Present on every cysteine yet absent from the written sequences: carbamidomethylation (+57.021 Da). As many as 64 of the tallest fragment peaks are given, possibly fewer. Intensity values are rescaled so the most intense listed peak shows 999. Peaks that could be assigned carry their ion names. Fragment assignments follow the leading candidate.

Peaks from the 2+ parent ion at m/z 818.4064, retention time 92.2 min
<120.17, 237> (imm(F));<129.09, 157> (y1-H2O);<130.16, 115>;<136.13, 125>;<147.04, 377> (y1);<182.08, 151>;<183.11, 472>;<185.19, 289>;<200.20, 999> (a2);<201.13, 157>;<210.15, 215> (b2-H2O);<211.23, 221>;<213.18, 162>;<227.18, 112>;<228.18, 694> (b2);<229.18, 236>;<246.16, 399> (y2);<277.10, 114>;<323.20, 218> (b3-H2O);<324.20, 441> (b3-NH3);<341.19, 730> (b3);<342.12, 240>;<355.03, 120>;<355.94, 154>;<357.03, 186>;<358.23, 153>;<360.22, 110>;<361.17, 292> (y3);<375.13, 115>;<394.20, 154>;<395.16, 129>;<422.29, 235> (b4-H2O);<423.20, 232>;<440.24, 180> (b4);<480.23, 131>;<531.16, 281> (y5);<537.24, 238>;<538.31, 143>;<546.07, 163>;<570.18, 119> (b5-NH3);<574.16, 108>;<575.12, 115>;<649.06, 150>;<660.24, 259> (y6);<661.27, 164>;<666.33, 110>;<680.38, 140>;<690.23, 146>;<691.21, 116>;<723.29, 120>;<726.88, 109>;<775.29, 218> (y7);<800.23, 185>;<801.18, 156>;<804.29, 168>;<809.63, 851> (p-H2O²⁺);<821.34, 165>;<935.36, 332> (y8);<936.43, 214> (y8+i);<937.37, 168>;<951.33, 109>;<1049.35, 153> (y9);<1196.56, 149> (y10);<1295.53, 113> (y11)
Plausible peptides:
- QVLVFNCDEGIDVK | near certain
Formula: C71H114N18O24S; Monoisotopic mass: 1634.7974 Da; Error: +0.5 ppm; Bonds covered: 11 of 13; Species: Mus musculus; Stretches of unproven order: Q1-V2, G10-I11

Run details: The sample was sourced from Mus musculus. The sample: material: foetal testis; time: embryonic day 16.5; genotype: wild type; treatment: benzonase; extract: anti-HA immunoprecipitation. Enzyme used for proteolysis: trypsin. The peptide ions were fragmented by HCD; the mass spectrometer was Orbitrap Fusion Lumos. The fragment scans are low resolution (about ±0.5 m/z).